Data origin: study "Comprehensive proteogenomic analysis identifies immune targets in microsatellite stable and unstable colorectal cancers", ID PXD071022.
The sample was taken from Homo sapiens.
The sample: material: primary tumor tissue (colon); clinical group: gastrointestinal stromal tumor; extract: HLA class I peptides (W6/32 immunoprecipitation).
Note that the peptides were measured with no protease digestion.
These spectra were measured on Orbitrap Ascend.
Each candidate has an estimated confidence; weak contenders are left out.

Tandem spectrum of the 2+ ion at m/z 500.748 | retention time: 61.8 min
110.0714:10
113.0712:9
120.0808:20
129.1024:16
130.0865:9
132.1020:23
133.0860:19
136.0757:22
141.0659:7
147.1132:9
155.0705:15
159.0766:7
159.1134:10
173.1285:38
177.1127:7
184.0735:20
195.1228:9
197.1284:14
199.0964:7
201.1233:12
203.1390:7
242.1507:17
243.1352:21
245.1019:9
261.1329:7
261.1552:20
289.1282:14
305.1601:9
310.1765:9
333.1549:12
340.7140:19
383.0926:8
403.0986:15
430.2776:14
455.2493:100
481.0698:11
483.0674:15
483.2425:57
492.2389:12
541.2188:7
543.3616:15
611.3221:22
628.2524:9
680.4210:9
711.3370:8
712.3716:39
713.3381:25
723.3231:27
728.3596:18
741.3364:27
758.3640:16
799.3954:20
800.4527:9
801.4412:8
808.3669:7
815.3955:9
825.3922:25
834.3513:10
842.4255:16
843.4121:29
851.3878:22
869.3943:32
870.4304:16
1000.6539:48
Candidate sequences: {"GTNMHSLQL": "secure, 99%"}
Modifications: none
Chemical formula: C41H69N13O14S
Cleavages seen: 5 of 8
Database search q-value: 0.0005
Order not fixed by the main ion series: G1-T2, N3-H5
Annotated peaks: b8 (869.3943), b7 (741.3364), b7-H2O (723.3231), a7 (713.3381), y7-NH3 (825.3922), y1 (132.1020), b8-H2O (851.3878), y2-NH3 (243.1352), y2-H2O (242.1507), y7 (842.4255), parent-NH3^2 (492.2389), H immonium (110.0714), b6 (628.2524), b2 (159.0766), b5 (541.2188), b2-H2O (141.0659)